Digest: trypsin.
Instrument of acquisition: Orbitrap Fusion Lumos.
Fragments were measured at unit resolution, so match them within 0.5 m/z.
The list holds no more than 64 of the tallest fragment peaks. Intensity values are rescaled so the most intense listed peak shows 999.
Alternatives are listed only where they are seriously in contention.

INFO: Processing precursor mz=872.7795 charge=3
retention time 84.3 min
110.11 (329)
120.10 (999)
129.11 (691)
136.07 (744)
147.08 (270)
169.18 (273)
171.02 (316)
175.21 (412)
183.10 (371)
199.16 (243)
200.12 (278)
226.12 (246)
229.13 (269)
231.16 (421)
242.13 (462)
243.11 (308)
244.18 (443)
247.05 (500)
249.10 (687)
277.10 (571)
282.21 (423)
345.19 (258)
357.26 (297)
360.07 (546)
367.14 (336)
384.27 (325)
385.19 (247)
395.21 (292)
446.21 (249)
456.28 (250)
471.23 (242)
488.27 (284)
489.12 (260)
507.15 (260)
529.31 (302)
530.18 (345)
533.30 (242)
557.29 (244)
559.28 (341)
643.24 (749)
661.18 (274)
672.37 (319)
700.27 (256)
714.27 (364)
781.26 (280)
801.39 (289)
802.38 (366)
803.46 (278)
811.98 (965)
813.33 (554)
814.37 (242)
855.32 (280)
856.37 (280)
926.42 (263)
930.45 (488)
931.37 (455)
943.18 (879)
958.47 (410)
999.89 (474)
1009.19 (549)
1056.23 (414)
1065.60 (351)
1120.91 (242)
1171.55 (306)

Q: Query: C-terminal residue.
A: Residue: arginine (R).

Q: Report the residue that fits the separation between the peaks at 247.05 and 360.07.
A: A difference of 113.02 is observed; it matches leucine or isoleucine (L/I), residue mass 113.08.

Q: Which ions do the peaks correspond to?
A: {"y1 +R": 175.21, "y3 +GL": 345.19, "y4 +T": 446.21, "y5 +L": 559.28, "y6 +L": 672.37, "y7 +E": 801.39, "y8 +E": 930.45, "y11^2 +FDK": 661.18, "y16^2": 958.47, "b2 +MD": 247.05, "b3 +I": 360.07, "b4 +Q": 488.27, "b2-H2O": 229.13, "b4-NH3": 471.23, "Imm-H": 110.11, "Imm-F": 120.10}

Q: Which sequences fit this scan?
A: MDIQITHQVTEFDKEELLTGLR (almost certain, 99%)

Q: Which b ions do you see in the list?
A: b2, b3 and b4.